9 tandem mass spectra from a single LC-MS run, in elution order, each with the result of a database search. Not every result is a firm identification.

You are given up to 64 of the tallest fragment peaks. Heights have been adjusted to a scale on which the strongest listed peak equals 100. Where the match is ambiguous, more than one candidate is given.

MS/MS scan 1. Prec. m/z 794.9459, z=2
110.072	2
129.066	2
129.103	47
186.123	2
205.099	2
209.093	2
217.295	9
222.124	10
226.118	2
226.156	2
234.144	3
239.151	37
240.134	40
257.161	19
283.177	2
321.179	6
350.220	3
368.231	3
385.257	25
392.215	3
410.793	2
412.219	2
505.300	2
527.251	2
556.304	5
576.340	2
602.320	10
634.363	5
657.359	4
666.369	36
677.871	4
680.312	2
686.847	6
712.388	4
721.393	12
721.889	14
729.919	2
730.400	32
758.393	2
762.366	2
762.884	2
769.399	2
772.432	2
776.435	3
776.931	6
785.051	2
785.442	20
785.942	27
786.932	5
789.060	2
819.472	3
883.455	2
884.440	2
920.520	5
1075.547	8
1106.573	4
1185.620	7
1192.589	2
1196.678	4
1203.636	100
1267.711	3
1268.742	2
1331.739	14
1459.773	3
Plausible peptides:
* KQKPGETSRALASSK isolated at M+1 (prob. 0.99)
Matched peaks: 129.10 y1-H2O | 226.16 internal KP | 234.14 y2 | 239.15 b2-H2O | 240.13 b2-NH3 | 257.16 b2 | 283.18 internal KPG | 321.18 y3 | 368.23 b3-NH3 | 385.26 b3 | 392.22 y4 | 412.22 internal KPGE | 505.30 y5 | 576.34 y6 | 602.32 y12++ | 634.36 b12++ | 657.36 y13-H2O++ | 666.37 y13++ | 677.87 b13++ | 712.39 b14-H2O++ | 721.39 b14++ | 721.89 y14-NH3++ | 730.40 y14++ | 785.44 p-H2O++ | 785.94 p-NH3++ | 819.47 y8 | 920.52 y9 | 1106.57 y11 | 1185.62 y12-H2O | 1196.68 b11 | 1203.64 y12 | 1267.71 b12 | 1331.74 y13 | 1459.77 y14

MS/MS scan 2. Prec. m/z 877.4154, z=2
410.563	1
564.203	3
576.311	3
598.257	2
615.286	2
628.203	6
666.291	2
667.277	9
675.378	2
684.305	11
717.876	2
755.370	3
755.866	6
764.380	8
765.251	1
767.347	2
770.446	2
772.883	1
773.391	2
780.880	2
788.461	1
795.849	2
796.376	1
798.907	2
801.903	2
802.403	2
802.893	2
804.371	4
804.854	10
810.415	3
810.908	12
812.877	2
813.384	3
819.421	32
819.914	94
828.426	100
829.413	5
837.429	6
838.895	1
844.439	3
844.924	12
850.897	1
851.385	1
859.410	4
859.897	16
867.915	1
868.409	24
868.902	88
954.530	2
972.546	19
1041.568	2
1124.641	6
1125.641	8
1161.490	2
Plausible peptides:
* QGSGRES[Phospho]PSLVSREGK (prob. 0.90)
Matched peaks: 576.31 y5 | 598.26 b6-NH3 | 615.29 b6 | 675.38 y6 | 684.31 b7-H3PO4 | 755.37 b15-H3PO4++ | 755.87 b15-H3PO4++ 13C | 765.25 b7-NH3 | 767.35 b14-NH3++ | 770.45 y7-H2O | 788.46 y7 | 795.85 b15-NH3++ | 804.37 b15++ | 813.38 y15++ | 828.43 p-H3PO4++ | 868.41 p-H2O++ | 868.90 p-NH3++ | 954.53 y9-H2O | 972.55 y9 | 1041.57 y10-H3PO4 | 1161.49 b11-NH3

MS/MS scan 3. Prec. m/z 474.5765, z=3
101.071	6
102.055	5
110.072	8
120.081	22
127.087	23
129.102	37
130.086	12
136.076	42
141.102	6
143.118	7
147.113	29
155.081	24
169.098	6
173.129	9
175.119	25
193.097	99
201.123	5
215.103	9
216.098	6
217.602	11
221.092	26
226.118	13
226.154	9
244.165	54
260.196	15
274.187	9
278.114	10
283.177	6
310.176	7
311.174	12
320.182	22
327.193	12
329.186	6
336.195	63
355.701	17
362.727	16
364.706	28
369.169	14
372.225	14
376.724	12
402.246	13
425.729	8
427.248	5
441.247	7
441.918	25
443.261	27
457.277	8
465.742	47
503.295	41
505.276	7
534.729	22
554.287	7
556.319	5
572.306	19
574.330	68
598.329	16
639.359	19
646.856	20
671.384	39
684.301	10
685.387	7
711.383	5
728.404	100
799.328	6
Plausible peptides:
* RKLS[Phospho]GDLEAGAPK (prob. 0.90)
Matched peaks: 102.06 imm E | 129.10 y1-H2O | 130.09 y1-NH3 | 147.11 y1 | 226.12 internal GAP | 226.15 y2-H2O | 244.17 y2 | 320.18 b6-H3PO4++ | 369.17 b6++ | 372.23 y4 | 376.72 b7-H3PO4++ | 441.25 b8-H3PO4++ | 441.92 p-H3PO4+++ | 443.26 y5 | 505.28 b10-H3PO4++ | 554.29 y6-H2O | 572.31 y6 | 639.36 b6-H3PO4 | 685.39 y7

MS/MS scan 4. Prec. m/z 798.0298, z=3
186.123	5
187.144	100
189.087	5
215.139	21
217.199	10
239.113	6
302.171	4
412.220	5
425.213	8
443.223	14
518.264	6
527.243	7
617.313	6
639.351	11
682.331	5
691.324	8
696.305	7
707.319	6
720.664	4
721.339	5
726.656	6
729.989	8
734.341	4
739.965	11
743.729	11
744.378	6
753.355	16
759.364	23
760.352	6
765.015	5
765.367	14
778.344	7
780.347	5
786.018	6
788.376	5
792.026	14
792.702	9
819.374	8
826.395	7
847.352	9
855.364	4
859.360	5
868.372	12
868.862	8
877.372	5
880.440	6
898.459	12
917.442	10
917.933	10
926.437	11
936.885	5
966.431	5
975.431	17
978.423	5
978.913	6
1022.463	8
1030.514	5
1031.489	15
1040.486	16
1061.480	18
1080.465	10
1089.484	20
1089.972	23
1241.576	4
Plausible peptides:
* TISSSSERGSS[Phospho]PTHSATPVHTSV (prob. 0.50)
* TISSSSERGS[Phospho]SPTHSATPVHTSV (prob. 0.10)
* TISSS[Phospho]SERGSSPTHSATPVHTSV (prob. 0.10)
* TISSSS[Phospho]ERGSSPTHSATPVHTSV (prob. 0.10)
* another sequence or form (prob. 0.20)
The site of the modification is ambiguous.
Matched peaks under the best match: 187.14 a2 | 189.09 internal TS | 215.14 b2 | 239.11 internal TH | 302.17 b3 | 425.21 y4-H2O | 443.22 y4 | 518.26 y10++ | 617.31 y12++ | 639.35 y6 | 726.66 y21+++ | 765.37 p-H3PO4+++ | 792.03 p-H2O+++ | 868.37 b17-H2O++ | 868.86 b17-NH3++ | 877.37 b17++ | 898.46 y9 | 926.44 b19-H3PO4++ | 966.43 b19-H2O++ | 975.43 b19++ | 1040.49 y21-H3PO4++ | 1061.48 b11-H3PO4 | 1080.47 y21-H2O++ | 1089.48 y21++

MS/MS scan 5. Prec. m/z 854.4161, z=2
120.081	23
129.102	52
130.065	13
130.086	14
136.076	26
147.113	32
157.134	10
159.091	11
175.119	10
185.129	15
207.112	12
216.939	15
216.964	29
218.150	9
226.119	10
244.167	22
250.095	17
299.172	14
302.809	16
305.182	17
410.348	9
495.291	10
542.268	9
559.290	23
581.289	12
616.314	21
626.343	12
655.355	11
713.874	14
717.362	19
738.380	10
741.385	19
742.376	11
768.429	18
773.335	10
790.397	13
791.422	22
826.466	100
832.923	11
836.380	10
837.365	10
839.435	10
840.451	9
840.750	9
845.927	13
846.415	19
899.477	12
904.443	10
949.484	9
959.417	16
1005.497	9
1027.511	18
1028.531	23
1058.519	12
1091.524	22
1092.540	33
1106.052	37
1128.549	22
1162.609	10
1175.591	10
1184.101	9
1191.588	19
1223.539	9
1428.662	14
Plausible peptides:
* IANSMVSTWTGPPAM[Oxidation]K isolated at M+1 (prob. 0.65)
* IANSMVSTWTGP[Oxidation]PAMK isolated at M+1 (prob. 0.10)
* IANSMVSTWTGPP[Oxidation]AMK isolated at M+1 (prob. 0.10)
* another sequence or form (prob. 0.15)
The site of the modification is ambiguous.
Matched peaks under the best match: 129.10 y1-H2O | 130.09 y1-NH3 | 147.11 y1 | 157.13 a2 | 159.09 imm W | 185.13 b2 | 299.17 b3 | 495.29 y5-CH4SO | 542.27 y5-NH3 | 559.29 y5 | 616.31 b6 | 717.36 y7 | 1091.52 b10

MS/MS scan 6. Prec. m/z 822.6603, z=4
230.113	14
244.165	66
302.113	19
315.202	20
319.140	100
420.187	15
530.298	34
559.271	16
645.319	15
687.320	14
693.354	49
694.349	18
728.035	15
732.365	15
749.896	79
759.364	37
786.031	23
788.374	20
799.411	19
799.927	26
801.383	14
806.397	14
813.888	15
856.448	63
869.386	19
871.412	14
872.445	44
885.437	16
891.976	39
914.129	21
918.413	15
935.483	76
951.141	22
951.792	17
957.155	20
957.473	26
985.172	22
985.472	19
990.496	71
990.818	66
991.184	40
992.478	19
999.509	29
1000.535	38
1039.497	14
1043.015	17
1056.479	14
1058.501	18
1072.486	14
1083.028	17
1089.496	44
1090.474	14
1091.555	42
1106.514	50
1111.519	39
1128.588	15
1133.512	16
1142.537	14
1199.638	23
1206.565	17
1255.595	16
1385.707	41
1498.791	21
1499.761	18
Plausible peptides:
* NGFTQSLKDDPSQSANVLGEAQKLNDSQAPK (prob. 0.75)
* another sequence or form (prob. 0.25)
Matched peaks: 230.11 internal TQ | 244.17 y2 | 302.11 b3-NH3 | 315.20 y3 | 319.14 b3 | 420.19 b4 | 530.30 y5 | 645.32 y6 | 693.35 y13++ | 728.04 y21+++ | 749.90 y14++ | 759.36 y7 | 856.45 y16++ | 872.45 y8 | 891.98 y17++ | 914.13 y26+++ | 935.48 y18++ | 990.50 y28+++ | 999.51 y19++ | 1000.54 y9 | 1043.02 y20++ | 1083.03 y21-NH3++ | 1089.50 b10-NH3 | 1091.56 y21++ | 1106.51 b10 | 1128.59 y10 | 1199.64 y11 | 1206.57 y23++ | 1385.71 y13 | 1498.79 y14

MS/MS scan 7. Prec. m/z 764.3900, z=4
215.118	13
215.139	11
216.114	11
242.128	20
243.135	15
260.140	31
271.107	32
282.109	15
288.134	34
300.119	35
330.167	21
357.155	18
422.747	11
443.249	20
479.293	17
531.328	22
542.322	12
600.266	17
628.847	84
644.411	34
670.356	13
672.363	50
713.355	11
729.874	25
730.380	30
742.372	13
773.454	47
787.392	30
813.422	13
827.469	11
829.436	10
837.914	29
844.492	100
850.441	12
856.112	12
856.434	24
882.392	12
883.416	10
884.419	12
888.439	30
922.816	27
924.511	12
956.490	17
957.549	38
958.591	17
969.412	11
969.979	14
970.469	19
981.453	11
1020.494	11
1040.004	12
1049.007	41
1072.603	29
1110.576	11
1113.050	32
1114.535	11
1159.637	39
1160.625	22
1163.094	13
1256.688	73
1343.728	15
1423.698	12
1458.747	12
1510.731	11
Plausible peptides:
* WTSLELVKGTYTTDDSPSDIAEIRLDK isolated at M+1 (prob. 0.99)
Matched peaks: 215.14 internal LE-CO | 243.14 internal LE | 260.14 a2 | 282.11 internal DSP-H2O | 288.13 b2 | 300.12 internal DSP | 330.17 internal SLE | 357.16 b3-H2O | 422.75 y7++ | 443.25 internal SLEL | 479.29 y8++ | 531.33 y4 | 628.85 y11++ | 644.41 y5 | 672.36 y12++ | 729.87 y13++ | 730.38 b6 | 742.37 y20+++ | 773.45 y6 | 787.39 y14++ | 827.47 y7-NH3 | 837.91 y15++ | 844.49 y7 | 856.11 y23+++ | 888.44 y16++ | 922.82 y25+++ | 956.49 y26+++ | 957.55 b8 | 969.98 y17++ | 1020.49 y18++ | 1040.00 y19-H2O++ | 1072.60 y9 | 1113.05 y20++ | 1159.64 y10 | 1256.69 y11 | 1343.73 y12 | 1458.75 y13

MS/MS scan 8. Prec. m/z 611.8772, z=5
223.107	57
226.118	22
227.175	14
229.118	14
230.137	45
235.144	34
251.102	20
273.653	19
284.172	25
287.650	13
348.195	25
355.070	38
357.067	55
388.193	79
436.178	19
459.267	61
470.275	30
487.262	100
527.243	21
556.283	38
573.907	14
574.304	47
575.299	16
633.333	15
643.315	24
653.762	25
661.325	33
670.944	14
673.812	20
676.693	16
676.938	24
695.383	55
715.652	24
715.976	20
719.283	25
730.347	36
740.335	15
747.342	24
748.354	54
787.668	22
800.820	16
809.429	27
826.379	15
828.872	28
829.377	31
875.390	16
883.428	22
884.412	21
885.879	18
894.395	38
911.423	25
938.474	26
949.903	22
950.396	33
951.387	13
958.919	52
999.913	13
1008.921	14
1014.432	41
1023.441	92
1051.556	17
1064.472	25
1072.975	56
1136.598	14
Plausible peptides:
* SRSGVSSSYVEEMYFAWLENPQSVHK and a calcium ion in place of two protons (+37.947 Da), position not fixed by the fragments (prob. 0.90)
Matched peaks: 223.11 internal SY-CO | 226.12 internal PQ | 251.10 internal SY | 284.17 y2 | 287.65 b6++ | 348.20 y6++ | 388.19 b4 | 459.27 a5 | 470.28 y4 | 487.26 b5 | 556.28 b6-H2O | 574.30 b6 | 633.33 a7 | 643.32 b7-H2O | 653.76 b12++ | 661.33 b7 | 695.38 y6 | 715.65 y17+++ | 719.28 b13++ | 730.35 b8-H2O | 748.35 b8 | 800.82 b14++ | 809.43 y7 | 883.43 a9 | 894.40 b9-NH3 | 911.42 b9 | 938.47 y8 | 1014.43 y16-H2O++ | 1023.44 y16++ | 1051.56 y9 | 1064.47 y17-NH3++ | 1072.98 y17++

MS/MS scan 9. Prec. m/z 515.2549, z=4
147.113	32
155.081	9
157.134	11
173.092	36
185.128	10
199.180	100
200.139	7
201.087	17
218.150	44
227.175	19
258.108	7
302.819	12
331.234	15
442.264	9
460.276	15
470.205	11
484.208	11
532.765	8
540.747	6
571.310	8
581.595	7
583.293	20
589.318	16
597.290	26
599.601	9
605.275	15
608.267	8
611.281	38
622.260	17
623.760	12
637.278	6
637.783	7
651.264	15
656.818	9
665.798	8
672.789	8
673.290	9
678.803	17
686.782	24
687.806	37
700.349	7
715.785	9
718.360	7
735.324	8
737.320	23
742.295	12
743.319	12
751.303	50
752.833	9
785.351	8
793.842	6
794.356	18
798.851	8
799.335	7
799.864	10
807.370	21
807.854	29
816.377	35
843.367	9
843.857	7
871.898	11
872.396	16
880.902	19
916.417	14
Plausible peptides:
* LIAEGTVTLQEFEEEIAK + a calcium ion in place of two protons (+37.947 Da) (site open) (prob. 0.90)
Matched peaks: 147.11 y1 | 157.13 internal IA-CO | 173.09 internal AE-CO | 185.13 internal IA | 199.18 a2 | 200.14 y2-H2O | 201.09 internal AE | 218.15 y2 | 227.18 b2 | 258.11 internal AEG | 331.23 y3 | 442.26 y4-H2O | 460.28 y4 | 571.31 y5-H2O | 589.32 y5 | 637.28 y10++ | 637.78 y10++ 13C | 678.80 y11-H2O++ | 687.81 y11++ | 700.35 y6-H2O | 718.36 y6 | 807.37 y14-H2O++ | 816.38 y14++ | 871.90 y15-H2O++ | 872.40 y15-H2O++ 13C | 880.90 y15++ | 916.42 y16++

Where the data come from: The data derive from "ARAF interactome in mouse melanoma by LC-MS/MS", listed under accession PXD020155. Sample origin: Mus musculus. Recorded for this sample: strain: NRAS-mutated mouse melanoma cells; material: cultured melanoma cells; medium: HAM F-12 with 10% fetal bovine serum; extract: anti-ARAF immunoprecipitation, on-bead tryptic digest. enzyme=trypsin. Instrument: Q Exactive HF-X, HCD.